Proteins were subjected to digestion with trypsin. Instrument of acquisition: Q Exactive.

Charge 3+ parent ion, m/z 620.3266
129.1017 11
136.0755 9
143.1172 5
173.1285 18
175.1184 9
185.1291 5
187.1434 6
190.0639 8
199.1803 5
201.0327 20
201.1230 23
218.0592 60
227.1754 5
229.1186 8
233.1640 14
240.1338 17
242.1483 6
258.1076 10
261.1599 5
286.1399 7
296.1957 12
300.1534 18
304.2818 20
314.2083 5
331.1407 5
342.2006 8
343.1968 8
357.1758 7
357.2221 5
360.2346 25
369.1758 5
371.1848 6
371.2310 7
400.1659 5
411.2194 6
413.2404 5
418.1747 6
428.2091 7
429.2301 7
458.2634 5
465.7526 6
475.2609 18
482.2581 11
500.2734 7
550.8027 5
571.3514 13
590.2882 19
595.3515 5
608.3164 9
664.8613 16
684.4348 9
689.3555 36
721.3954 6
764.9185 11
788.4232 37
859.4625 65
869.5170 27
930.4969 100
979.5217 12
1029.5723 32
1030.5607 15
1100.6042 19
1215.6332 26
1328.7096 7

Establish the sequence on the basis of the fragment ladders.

The precursor's neutral mass is 1857.958 Da, given m/z 620.3266 and charge 3+.

y series, read from the C-terminus, starting from water plus a proton (19.018):
y1 175.1184: +156.1006 = R
y3 360.2346: +185.1162 = a gap that may be G + K (this step gives no order)
y4 475.2609: +115.0263 = D
y5 590.2882: +115.0273 = D
y6 689.3555: +99.0673 = V
y7 788.4232: +99.0677 = V
y8 859.4625: +71.0393 = A
y9 930.4969: +71.0344 = A
y10 1029.5723: +99.0754 = V
y11 1100.6042: +71.0319 = A
y12 1215.6332: +115.0290 = D
y13 1328.7096: +113.0764 = L/I
Mass difference, last y ion to MH+: 530.26 = a gap (residues unknown)

Stepping through the b ions from the N-terminus, beginning from a proton (1.007):
b2 218.0592: +217.0519 = a gap that may be C(+57.02) + G (this step gives no order)
b3 331.1407: +113.0815 = L/I
b4 418.1747: +87.0340 = S

Joining the ladders at b 418.1747 and y 1328.7096: 113.09 = L/I

Sequence with mass gaps: (217.0519 Da)LSLLDAVAAVVDD(185.1162 Da)R. L is written for L/I.

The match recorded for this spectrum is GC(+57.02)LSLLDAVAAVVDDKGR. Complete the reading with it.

Gap 217.0519 -> GC(+57.02) (217.052)
Gap 185.1162 -> KG (185.116)
Total: 1857.962 Da calculated, 1857.958 Da from the precursor.

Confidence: firm
Fragment assignments: y1 175.1184, y3 360.2346, y4 475.2609, y5 590.2882, y6 689.3555, y7 788.4232, y8 859.4625, y9 930.4969, y9^2 465.7526, y10 1029.5723, y11 1100.6042, y11^2 550.8027, y12 1215.6332, y12^2 608.3164, y13 1328.7096, y13^2 664.8613, y14^2 721.3954, y15^2 764.9185, b2 218.0592, b3 331.1407, b4 418.1747, b4-18 400.1659, a2 190.0639, int(LS-28) 173.1285, int(LL-28) 199.1803, int(LS) 201.1230, int(LL) 227.1754, int(LD) 229.1186, int(AVA) 242.1483, int(DAV) 286.1399, int(LSL-18) 296.1957, int(LDA) 300.1534, int(LSL) 314.2083, int(LLD) 342.2006, int(DAVA) 357.1758, int(LLDA) 413.2404, int(SLLD) 429.2301